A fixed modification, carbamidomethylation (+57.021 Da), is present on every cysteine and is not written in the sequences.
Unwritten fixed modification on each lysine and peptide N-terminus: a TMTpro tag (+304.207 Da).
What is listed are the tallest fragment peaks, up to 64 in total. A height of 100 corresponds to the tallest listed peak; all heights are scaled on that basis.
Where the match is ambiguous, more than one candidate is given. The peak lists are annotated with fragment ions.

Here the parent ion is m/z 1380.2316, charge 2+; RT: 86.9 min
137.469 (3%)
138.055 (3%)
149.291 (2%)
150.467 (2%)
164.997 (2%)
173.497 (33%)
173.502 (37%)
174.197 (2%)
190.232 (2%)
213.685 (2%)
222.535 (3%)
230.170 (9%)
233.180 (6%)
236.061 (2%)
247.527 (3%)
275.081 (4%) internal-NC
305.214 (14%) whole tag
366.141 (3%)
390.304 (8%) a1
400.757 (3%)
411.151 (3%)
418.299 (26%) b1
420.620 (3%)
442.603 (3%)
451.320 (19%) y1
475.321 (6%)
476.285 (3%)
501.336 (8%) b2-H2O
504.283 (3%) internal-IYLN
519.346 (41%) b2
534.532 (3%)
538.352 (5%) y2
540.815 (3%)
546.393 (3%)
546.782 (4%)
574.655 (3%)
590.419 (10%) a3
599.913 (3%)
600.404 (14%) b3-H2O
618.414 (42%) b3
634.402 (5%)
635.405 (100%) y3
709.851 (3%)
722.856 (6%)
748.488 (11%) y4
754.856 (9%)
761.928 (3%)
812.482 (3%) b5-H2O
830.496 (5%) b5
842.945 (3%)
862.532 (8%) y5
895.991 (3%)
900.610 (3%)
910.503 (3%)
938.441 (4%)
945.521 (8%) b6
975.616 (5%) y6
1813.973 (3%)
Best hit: LTVPDDM(+15.99)AANCIYLNIPSK, probability 99%
Molecular formula: C109[13C]14H201N25[15N]4O37S2; Precursor error: -1.6 ppm; Explained intensity: 62%; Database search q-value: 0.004; Precursor neutral mass: 2758.449 Da

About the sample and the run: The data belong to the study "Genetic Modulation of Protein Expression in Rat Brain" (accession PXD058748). The sample analysed here came from Rattus norvegicus. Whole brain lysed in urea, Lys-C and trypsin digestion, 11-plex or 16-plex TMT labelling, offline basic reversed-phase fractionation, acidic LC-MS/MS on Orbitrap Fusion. Conditions of this sample: material: whole brain. The proteins underwent trypsin digestion. Instrument and fragmentation method: Orbitrap Fusion, HCD.